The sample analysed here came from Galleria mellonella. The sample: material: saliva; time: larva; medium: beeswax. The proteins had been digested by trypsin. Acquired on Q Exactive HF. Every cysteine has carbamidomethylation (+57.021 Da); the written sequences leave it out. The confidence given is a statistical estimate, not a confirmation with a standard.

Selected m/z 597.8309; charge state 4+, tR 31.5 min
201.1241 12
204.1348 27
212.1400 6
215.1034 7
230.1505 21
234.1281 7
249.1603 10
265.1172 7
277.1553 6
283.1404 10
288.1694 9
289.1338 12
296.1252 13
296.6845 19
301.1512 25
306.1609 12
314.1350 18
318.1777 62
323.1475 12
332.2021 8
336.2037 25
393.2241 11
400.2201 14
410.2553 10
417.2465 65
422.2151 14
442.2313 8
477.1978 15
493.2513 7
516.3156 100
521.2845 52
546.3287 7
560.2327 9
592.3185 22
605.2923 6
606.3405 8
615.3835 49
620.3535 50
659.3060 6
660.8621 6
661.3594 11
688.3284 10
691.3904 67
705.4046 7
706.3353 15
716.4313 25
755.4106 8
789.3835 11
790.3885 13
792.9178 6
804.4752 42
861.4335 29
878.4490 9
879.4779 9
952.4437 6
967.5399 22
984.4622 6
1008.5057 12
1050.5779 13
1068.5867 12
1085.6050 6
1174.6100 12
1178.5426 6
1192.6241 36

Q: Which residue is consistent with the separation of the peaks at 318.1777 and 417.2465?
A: For a gap of 99.0688, the match is valine (V), with residue mass 99.0684.

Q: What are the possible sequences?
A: VVHGQVALYTKPSEYTVVVNGK (prob. 0.99)

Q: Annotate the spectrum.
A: internal TV at 201.1241, y2 at 204.1348, internal TK-H2O at 212.1400, internal TK at 230.1505, internal LY-CO at 249.1603, internal YT at 265.1172, internal LY at 277.1553, internal PSE-H2O at 296.1252, y3-NH3 at 301.1512, internal PSE at 314.1350, y3 at 318.1777, internal HGQ at 323.1475, b3 at 336.2037, b4 at 393.2241, y4-NH3 at 400.2201, y4 at 417.2465, internal VHGQ at 422.2151, internal KPSE at 442.2313, internal PSEY at 477.1978, y5 at 516.3156, b5 at 521.2845, y6 at 615.3835, b6 at 620.3535, y12^2 at 660.8621, b7 at 691.3904, y7 at 716.4313, b14^2 at 755.4106, y14^2 at 792.9178, b8 at 804.4752, b9 at 967.5399, b10-H2O at 1050.5779, b10 at 1068.5867, y11-H2O at 1174.6100, y11 at 1192.6241

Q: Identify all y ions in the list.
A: y2, y3, y4, y5, y6, y7, y11, y12 and y14.

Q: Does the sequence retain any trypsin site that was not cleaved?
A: No missed sites.